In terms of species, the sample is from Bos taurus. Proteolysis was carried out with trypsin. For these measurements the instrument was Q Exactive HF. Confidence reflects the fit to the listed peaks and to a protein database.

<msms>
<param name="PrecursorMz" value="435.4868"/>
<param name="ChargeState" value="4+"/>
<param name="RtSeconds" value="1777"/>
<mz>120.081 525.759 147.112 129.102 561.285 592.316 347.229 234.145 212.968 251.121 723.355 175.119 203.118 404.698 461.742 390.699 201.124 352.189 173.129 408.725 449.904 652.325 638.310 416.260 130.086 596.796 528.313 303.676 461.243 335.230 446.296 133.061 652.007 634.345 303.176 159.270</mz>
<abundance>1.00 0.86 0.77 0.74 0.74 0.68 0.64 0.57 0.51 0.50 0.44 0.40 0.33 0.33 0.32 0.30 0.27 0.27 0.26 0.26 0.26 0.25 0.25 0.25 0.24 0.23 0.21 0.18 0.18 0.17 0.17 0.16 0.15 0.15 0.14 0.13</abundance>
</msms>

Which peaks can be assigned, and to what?
147.112 is y1 +K | 234.145 is y2 +S | 347.229 is y3 +L | 446.296 is y4 +V | 634.345 is b6 | 404.698 is b7++ +C[Propionamide] | 461.243 is b8++ +L | 525.759 is b9++ +E | 561.285 is b10++ +A | 596.796 is b11++ +A | 129.102 is y1-H2O | 130.086 is y1-NH3 | 638.310 is b12-H2O++

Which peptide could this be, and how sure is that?
1. SRPVGHC[Propionamide]LEAATVLSK - 99%

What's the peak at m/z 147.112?
It is y1 at m/z 147.112: the last residue (K), charge 1+.

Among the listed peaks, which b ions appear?
b6, b7, b8, b9, b10 and b11.

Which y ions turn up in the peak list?
y1, y2, y3 and y4.

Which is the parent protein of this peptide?
Pyruvate dehydrogenase E1 component subunit beta, mitochondrial (PDHB, P11966), residues 243 to 258.